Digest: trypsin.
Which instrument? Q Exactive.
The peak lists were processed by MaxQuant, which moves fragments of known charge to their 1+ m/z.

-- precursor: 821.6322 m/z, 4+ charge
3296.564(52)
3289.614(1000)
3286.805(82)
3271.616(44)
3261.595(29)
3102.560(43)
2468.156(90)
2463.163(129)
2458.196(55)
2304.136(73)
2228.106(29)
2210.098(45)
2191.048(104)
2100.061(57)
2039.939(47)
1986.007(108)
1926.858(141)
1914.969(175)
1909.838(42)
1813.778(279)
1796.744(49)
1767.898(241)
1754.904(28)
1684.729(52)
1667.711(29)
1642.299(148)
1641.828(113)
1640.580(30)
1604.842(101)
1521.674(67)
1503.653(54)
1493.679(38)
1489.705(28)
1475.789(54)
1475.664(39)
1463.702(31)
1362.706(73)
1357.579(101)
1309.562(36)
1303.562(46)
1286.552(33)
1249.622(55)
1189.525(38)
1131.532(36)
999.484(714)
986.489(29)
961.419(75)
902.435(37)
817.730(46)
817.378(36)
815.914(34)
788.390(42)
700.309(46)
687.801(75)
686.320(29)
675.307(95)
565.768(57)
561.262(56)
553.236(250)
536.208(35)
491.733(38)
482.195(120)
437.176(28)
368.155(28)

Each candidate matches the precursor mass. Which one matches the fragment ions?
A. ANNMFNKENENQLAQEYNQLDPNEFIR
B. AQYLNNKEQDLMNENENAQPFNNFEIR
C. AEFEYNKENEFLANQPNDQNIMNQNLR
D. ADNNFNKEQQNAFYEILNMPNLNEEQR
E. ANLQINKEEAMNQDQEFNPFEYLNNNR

D (ADNNFNKEQQNAFYEILNMPNLNEEQR).

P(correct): 0.99
Labelled peaks: 561.262 (y4), 675.307 (y5), 788.390 (y6), 902.435 (y7), 999.484 (y8), 565.768 (y9++), 1189.525 (b10), 1303.562 (b11), 687.801 (b12++), 1521.674 (b13), 1684.729 (b14), 1813.778 (b15), 1926.858 (b16), 2039.939 (b17), 491.733 (y8-NH3++), 1286.552 (b11-NH3), 1357.579 (b12-NH3), 1503.653 (b13-H2O), 1667.711 (b14-NH3), 1796.744 (b15-NH3), 1909.838 (b16-NH3), 1493.679 (a13), 817.378 (precursor-NH3++++)